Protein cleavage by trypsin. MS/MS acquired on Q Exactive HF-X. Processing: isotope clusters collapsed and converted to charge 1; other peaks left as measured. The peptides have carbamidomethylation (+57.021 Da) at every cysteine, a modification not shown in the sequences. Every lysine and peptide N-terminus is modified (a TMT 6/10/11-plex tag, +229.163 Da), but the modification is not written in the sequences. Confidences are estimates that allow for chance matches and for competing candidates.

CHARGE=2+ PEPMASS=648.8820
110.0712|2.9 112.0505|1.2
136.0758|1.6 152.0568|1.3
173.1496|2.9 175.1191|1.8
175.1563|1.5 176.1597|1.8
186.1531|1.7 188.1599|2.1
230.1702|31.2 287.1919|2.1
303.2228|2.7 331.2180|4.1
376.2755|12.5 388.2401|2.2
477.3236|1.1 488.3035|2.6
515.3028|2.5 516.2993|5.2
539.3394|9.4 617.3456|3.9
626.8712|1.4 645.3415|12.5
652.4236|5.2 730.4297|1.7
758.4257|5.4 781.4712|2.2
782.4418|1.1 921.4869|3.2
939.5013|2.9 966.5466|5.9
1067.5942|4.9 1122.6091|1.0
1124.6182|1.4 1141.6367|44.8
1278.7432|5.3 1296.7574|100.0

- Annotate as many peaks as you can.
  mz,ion
376.2755,y1+
539.3394,y2+
652.4236,y3+
781.4712,y4+
966.5466,y6+
331.2180,b1+
388.2401,b2+
516.2993,b3+
645.3415,b4+
758.4257,b5+
921.4869,b6+
303.2228,a1+
488.3035,a3+
617.3456,a4+
730.4297,a5+
1296.7574,p+
136.0758,immonium Y
230.1702,tag ion

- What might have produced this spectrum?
  TGQEIYK (confidence 0.99)

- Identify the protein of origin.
  Rab5 GDP/GTP exchange factor (RABGEF1, Q9UJ41), residues 152 to 158.